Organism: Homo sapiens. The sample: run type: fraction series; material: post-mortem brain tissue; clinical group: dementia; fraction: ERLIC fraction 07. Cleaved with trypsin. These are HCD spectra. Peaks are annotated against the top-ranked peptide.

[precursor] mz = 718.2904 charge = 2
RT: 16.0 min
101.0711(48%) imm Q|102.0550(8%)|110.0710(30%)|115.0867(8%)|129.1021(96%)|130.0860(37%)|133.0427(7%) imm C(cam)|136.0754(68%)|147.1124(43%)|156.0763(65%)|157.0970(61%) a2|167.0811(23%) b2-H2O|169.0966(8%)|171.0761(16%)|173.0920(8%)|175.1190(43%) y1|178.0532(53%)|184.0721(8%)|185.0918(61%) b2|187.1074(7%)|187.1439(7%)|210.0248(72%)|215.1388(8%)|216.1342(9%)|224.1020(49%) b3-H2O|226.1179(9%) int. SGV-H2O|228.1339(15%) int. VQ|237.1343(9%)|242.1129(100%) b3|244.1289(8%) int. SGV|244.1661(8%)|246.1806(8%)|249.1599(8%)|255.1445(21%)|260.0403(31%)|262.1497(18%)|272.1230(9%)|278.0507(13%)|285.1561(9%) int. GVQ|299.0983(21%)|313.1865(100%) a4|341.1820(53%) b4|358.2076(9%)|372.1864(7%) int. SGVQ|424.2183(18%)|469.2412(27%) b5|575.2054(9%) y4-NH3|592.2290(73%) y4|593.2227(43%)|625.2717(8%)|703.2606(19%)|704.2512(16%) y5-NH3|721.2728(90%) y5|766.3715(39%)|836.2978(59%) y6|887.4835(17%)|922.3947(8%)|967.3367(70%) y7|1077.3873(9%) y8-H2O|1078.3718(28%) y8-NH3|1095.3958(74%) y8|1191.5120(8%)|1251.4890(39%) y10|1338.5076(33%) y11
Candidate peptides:
1) PSGVQMDQ[Deamidated]PC[Carbamidomethyl]C[Carbamidomethyl]R [0.99]
Modifications: deamidation on Q8, carbamidomethylation on C10 and carbamidomethylation on C11 | Matched intensity: 56% | Bonds covered: 9 of 11 | Protein's organism: Homo sapiens | Measured neutral mass: 1434.566 Da | Residues whose order the peaks leave open: P9-C11